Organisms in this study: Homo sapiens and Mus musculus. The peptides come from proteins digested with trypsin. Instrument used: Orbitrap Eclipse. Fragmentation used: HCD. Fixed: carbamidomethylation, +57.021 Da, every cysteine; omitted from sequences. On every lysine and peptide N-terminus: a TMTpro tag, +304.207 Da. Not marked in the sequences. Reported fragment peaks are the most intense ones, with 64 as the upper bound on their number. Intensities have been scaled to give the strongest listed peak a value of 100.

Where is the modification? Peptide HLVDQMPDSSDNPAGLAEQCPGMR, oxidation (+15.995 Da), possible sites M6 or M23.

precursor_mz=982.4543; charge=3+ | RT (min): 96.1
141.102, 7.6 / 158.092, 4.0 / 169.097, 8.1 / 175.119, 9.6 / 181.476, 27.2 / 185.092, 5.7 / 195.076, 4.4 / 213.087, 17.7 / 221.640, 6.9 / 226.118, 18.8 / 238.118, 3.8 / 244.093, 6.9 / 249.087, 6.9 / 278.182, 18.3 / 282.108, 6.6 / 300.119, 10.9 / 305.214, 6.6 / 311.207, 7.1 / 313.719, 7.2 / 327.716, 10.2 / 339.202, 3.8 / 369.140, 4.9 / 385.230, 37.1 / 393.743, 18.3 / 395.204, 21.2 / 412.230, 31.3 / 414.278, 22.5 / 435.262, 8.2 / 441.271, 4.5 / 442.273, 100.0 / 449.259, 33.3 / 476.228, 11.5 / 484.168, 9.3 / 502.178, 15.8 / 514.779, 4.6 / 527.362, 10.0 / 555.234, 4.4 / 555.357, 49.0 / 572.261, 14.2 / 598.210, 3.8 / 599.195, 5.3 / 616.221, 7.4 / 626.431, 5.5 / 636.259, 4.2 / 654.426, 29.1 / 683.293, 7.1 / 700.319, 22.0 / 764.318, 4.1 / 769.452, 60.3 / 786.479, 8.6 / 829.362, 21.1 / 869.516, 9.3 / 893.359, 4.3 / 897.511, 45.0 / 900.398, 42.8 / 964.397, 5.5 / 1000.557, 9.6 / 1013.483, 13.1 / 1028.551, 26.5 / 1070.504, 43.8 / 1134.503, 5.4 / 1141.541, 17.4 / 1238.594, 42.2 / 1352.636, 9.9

HLVDQMPDSSDNPAGLAEQCPGM(ox)R, modified at M23. The assignment to M23 agrees with y4 at 476.228, y8 at 964.397 and b6 at 1028.551, while the assignment to M6 does not.

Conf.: 99%
Fragment annotation: y1 175.119, y4 476.228, y5 636.259, y6 764.318, y7 893.359, y8 964.397, y10 1134.503, b1 442.273, b1²⁺ 221.640, b2 555.357, b2²⁺ 278.182, b3 654.426, b3²⁺ 327.716, b4 769.452, b4²⁺ 385.230, b5 897.511, b5²⁺ 449.259, b6 1028.551, b6²⁺ 514.779, y1-NH3 158.092, y4-CH4SO 412.230, y5-CH4SO 572.261, y6-CH4SO 700.319, y7-CH4SO 829.362, y8-CH4SO 900.398, y9-CH4SO 1013.483, y10-CH4SO 1070.504, y11-CH4SO 1141.541, y12-CH4SO 1238.594, y13-CH4SO 1352.636, a1 414.278, a2 527.362, a3 626.431, a5 869.516, a6 1000.557, int PA-CO 141.102, int PA 169.097, int PD-CO 185.092, int PD 213.087, int PAG 226.118, int DQ 244.093, int PDS-H2O 282.108, int PDS 300.119, int PAGL 339.202, int PDSSD 502.178, int PDSSDN 616.221, whole tag 305.214